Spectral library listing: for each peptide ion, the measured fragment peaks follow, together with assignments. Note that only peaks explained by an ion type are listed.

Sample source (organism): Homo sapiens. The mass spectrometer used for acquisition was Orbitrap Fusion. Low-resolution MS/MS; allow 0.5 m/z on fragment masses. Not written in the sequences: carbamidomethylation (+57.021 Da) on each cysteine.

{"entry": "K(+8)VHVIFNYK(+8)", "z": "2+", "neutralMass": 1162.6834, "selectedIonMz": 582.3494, "peak_mz": [110.13, 120.17, 136.08, 137.13, 155.05, 218.10, 237.13, 318.19, 355.19, 373.30, 415.22, 432.22, 444.27, 464.59, 472.27, 514.39, 557.39, 579.26, 692.39, 693.37, 791.39, 792.35, 928.47, 929.42, 1027.50], "h": [49, 15, 71, 100, 36, 11, 42, 24, 16, 9, 8, 16, 9, 53, 8, 10, 8, 25, 38, 21, 31, 15, 25, 13, 11], "ion": ["H immonium", "F immonium", "Y immonium", "y1-H2O", "y1", "b2-H2O", "b4^2", "y2", "b3-H2O", "b3", "y3-NH3", "y3", "a4", "y7^2", "b4", "y8^2", "a5", "y4", "y5", "y5 13C", "y6", "y6 13C", "y7", "y7 13C", "y8"]}
Confidence: very high, 99%

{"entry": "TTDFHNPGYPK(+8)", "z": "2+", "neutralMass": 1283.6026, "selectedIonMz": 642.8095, "peak_mz": [120.16, 136.14, 137.11, 155.11, 175.16, 185.11, 203.11, 234.21, 252.17, 300.13, 318.13, 415.28, 484.32, 569.34, 570.27, 574.27, 584.25, 592.38, 602.31, 683.39, 716.34, 717.39, 820.43, 870.34, 871.32, 967.48, 1033.52, 1082.53], "h": [8, 20, 48, 32, 17, 23, 8, 27, 100, 14, 17, 10, 10, 43, 12, 13, 9, 10, 12, 17, 25, 10, 13, 11, 7, 9, 9, 9], "ion": ["F immonium", "Y immonium", "y1-H2O", "y1", "a2", "b2-H2O", "b2", "y2-H2O", "y2", "b3-H2O", "b3", "y3", "y8^2", "y5", "y5 13C", "a5", "b5-H2O", "y10^2", "b5", "y6", "b6", "b6 13C", "y7", "b8", "b8 13C", "y8", "b9", "y9"]}
Confidence: very high, 99%

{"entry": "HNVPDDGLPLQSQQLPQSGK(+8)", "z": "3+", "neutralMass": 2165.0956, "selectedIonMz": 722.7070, "peak_mz": [212.18, 252.08, 299.18, 333.17, 351.18, 352.18, 506.26, 524.29, 525.32, 563.30, 637.47, 660.33, 735.38, 736.36, 748.46, 765.47, 820.40, 830.46, 848.39, 849.37, 893.59, 980.50, 981.49, 1058.48, 1108.62, 1318.73], "h": [12, 21, 31, 22, 31, 10, 8, 100, 21, 8, 23, 12, 28, 14, 8, 12, 21, 11, 67, 36, 9, 23, 15, 12, 11, 8], "ion": ["y2", "b2", "y3", "b3-H2O", "b3", "b3 13C", "y5-H2O", "y5", "y5 13C", "b5", "y6 or b12^2", "y12^2 or b6-H2O", "b7", "b7 13C", "y7-NH3", "y7", "a8", "b8-H2O", "b8", "b8 13C", "y8", "y9", "y9 13C", "b10", "y10", "y12"]}
Confidence: very high, 99%

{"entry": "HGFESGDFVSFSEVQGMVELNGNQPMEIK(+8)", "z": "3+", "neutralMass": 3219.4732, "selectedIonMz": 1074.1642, "peak_mz": [268.21, 379.23, 397.22, 471.27, 528.30, 532.41, 597.18, 625.41, 626.37, 730.21, 735.38, 736.34, 856.07, 867.45, 877.38, 924.45, 925.47, 948.43, 976.40, 977.43, 1038.45, 1045.39, 1046.45, 1063.37, 1151.48, 1192.48, 1210.52, 1211.49, 1280.59, 1379.69, 1426.51, 1427.51, 1525.59], "h": [26, 15, 20, 24, 17, 18, 14, 100, 38, 24, 14, 20, 66, 14, 40, 34, 19, 17, 81, 53, 42, 37, 25, 24, 23, 15, 24, 19, 36, 14, 32, 32, 21], "ion": ["y2", "y3-H2O", "y3", "b4", "y4", "b10^2", "b6-H2O", "y5", "y5 13C", "b7", "y6-H2O", "y6-NH3", "b16^2", "y7", "b8", "y8", "y8 13C", "a9", "b9", "b9 13C", "y9", "b10-H2O", "b10-H2O 13C", "b10", "y10", "b11-H2O", "b11", "b11 13C", "y11", "y12", "b13", "b13 13C", "b14"]}
Confidence: very high, 99%